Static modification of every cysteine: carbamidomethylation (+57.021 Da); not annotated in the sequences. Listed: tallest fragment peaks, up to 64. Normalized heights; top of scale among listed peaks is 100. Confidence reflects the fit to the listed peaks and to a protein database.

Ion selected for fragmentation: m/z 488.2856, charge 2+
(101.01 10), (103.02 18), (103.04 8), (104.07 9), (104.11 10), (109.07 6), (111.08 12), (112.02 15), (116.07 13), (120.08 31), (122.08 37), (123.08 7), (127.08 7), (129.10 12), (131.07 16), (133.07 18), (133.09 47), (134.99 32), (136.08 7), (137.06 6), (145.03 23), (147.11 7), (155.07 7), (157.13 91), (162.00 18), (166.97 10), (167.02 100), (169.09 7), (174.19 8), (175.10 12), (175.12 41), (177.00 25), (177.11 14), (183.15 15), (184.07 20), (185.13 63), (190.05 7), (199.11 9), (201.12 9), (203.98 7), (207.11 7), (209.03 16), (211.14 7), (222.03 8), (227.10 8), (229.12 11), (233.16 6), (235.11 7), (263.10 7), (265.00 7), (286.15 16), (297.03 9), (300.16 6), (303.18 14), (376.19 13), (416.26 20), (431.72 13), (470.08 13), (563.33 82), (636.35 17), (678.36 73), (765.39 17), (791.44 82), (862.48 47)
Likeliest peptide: LALDFIQR
Assignment confidence: 99%
Modifications: none
Calculated mass: 974.5549 Da
Error: +1.8 ppm
Matched intensity: 46%
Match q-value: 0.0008
Assignments:
- 175.12: y1
- 303.18: y2
- 416.26: y3
- 563.33: y4
- 678.36: y5
- 791.44: y6
- 862.48: y7
- 185.13: b2
- 286.15: y2-NH3
- 157.13: a2
- 201.12: internal LD-CO
- 229.12: internal LD
- 235.11: internal DF-CO
- 263.10: internal DF
- 300.16: internal ALD
- 376.19: internal LDF
- 120.08: F immonium

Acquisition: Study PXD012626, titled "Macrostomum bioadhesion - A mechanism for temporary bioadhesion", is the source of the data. Taxonomy: Macrostomum lignano. The study identifies the proteins behind temporary adhesion in the flatworm Macrostomum lignano. Adhesive footprints from intact and tail-amputated worms, deglycosylated tail tissue, and lectin PNA pull-downs with blocked-lectin controls were analysed by LC-MS/MS after digestion with different proteases. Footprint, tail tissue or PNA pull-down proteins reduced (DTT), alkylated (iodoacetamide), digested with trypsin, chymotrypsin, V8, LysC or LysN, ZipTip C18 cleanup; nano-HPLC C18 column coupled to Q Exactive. The sample: strain: DV1. Protein digestion was performed with trypsin. Spectra from Q Exactive, fragmentation method HCD.